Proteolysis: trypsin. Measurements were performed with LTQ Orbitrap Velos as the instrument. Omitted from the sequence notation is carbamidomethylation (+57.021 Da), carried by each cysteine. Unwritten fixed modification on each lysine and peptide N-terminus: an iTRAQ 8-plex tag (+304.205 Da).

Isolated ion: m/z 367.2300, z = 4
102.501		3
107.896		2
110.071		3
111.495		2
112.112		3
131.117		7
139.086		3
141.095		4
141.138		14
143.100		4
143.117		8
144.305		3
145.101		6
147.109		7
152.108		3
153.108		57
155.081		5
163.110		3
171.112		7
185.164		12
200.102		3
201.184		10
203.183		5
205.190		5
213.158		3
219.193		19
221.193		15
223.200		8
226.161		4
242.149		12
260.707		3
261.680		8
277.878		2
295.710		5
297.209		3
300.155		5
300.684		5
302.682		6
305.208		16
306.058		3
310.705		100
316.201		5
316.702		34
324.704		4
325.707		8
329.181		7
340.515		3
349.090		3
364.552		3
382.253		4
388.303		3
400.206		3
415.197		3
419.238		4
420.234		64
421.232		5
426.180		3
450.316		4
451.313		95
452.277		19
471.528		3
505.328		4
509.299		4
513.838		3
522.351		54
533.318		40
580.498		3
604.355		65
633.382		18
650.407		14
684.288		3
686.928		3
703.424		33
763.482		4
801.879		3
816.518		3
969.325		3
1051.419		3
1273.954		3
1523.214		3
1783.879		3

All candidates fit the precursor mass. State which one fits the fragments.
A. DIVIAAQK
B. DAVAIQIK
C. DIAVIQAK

The answer is C.

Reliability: 90%
Fragment ions: 451.31 is y(1), 604.36 is b(3), 420.23 is b(1), 522.35 is y(2), 533.32 is b(2), 703.42 is b(4), 633.38 is y(3)-17, 305.21 is whole tag, 650.41 is y(3), 242.15 is internal IQ, 185.16 is internal VI-28, 261.68 is y(2)^2, 325.71 is y(3)^2, 143.12 is internal AV-28, 171.11 is internal AV, 505.33 is a(2), 763.48 is y(4), 226.16 is y(1)^2, 382.25 is y(4)^2, 213.16 is internal VI, 200.10 is internal QA